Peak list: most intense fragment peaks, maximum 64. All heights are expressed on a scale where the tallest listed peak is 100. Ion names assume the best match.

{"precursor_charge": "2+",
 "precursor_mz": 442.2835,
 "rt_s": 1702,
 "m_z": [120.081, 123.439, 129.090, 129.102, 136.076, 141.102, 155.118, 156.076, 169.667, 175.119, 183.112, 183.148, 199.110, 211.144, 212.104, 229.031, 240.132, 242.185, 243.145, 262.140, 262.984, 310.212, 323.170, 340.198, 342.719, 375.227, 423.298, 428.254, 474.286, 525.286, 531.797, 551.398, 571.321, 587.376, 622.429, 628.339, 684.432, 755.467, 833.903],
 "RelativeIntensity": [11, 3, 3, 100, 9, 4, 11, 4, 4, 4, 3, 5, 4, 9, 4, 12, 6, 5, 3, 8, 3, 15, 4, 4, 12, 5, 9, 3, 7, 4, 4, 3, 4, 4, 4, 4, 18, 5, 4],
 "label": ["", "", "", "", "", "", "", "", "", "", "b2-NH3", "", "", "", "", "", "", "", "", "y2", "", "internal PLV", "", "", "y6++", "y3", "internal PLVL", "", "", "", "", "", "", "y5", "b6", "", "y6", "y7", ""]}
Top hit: KAPLVLKD
Posterior probability: 99%
Molecular formula: C41H74N10O11
Precursor error: -1.6 ppm
Matched intensity: 25%
Cleavages seen: 5 of 7
From protein: Parkinson disease protein 7 (PARK7, Q99497)
Order not shown by the fragments: L4-V5, K7-D8

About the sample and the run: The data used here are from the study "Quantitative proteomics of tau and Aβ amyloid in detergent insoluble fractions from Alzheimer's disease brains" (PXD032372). Species of origin: Homo sapiens. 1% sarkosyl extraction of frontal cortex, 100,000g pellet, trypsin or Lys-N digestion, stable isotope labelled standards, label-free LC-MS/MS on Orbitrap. Sample conditions: material: frontal cortex; clinical group: Alzheimer's disease. The protease used was Lys-N. MS2 spectra: HCD, acquired on Orbitrap Eclipse.